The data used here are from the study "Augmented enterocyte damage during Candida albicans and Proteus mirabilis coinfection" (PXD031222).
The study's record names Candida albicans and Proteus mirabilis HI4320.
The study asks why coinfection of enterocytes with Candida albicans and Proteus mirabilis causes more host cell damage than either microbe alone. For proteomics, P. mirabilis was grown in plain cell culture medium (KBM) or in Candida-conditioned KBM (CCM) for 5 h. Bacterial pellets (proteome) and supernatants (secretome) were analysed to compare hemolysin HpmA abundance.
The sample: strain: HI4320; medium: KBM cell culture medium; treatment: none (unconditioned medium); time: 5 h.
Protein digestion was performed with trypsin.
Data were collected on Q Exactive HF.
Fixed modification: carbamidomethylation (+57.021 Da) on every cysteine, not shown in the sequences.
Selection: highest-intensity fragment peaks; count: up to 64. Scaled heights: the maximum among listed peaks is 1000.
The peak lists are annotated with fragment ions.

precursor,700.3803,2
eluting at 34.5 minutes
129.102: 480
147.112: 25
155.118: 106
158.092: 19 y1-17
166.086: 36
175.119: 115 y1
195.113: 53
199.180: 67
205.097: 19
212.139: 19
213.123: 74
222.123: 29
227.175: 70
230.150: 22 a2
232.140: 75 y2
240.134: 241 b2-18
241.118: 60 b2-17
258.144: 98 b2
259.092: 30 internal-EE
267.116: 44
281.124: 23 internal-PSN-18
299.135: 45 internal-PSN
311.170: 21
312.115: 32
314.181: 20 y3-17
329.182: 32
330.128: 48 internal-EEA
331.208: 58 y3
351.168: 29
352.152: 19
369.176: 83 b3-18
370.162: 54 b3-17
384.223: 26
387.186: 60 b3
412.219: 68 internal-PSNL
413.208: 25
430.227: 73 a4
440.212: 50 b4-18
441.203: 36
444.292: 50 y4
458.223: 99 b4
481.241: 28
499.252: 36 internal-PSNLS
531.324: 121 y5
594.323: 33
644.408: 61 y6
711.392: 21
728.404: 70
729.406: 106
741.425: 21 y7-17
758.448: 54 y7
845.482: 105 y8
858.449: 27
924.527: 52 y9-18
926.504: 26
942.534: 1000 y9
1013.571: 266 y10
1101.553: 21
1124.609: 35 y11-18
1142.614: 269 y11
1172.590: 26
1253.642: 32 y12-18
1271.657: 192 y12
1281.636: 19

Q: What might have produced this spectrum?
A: KEEAPSNLSIVGR
Assignment confidence: near certain